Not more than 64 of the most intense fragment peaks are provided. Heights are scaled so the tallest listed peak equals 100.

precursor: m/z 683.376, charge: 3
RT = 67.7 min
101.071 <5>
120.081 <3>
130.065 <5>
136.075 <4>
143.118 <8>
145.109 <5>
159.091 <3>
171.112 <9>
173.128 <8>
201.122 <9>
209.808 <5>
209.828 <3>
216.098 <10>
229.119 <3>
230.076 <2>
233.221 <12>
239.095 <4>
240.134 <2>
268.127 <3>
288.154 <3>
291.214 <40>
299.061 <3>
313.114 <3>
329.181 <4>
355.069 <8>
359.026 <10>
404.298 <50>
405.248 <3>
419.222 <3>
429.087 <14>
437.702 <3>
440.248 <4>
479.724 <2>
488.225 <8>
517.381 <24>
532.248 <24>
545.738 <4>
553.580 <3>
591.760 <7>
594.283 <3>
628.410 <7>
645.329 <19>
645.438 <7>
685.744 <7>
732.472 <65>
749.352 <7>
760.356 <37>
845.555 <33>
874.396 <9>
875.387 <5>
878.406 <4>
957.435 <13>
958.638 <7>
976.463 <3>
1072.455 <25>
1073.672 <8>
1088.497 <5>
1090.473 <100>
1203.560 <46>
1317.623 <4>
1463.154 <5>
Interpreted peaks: 101.071 [imm(Q)], 145.109 [cleaved tag], 173.128 [int(IS-CO)], 201.122 [int(IS)], 216.098 [int(NT)], 229.119 [int(DL)], 230.076 [int(DN)], 291.214 [y1], 329.181 [int(ISQ)], 404.298 [y2], 517.381 [y3], 532.248 [b5], 628.410 [y4-NH3], 645.329 [b6], 645.438 [y4], 732.472 [y5], 760.356 [b7], 845.555 [y6], 874.396 [b8], 957.435 [b9-H2O], 958.638 [y7], 1072.455 [b10-H2O], 1073.672 [y8], 1090.473 [b10], 1203.560 [b11]
Candidate: [+144.1021]-ASGGDLDNTDIISQILK[+144.1021]
Conf.: very high
Other candidates: none close
Mods: an iTRAQ 4-plex tag on the N-terminus and an iTRAQ 4-plex tag on K17
Molecular formula: C82[13C]6H150N22[15N]2O31
Theoretical neutral mass: 2047.1041 Da
Intensity explained: 76%
Backbone bonds with an ion: 12 of 16
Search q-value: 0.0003
Source protein: oligopeptidase A (TRITD_6Bv1G226380, A0A9R0YYN0)
Position in protein: 311-327
Species: Triticum turgidum
Neutral mass: 2047.106 Da
Order not fixed by the main ion series: A1-D5

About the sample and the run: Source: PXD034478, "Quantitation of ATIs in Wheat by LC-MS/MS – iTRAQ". The study's record names Triticum aestivum and Triticum turgidum subsp. durum. Experimental condition: material: wholemeal flour (grain); extract: total extractable protein (50% 1-propanol, Tris-HCl, DTT), tryptic peptides; itraq mix: control cultivar (114, 116) and ATI-silenced line (115, 117). The proteins had been digested by trypsin. Spectrometer: Q Exactive HF.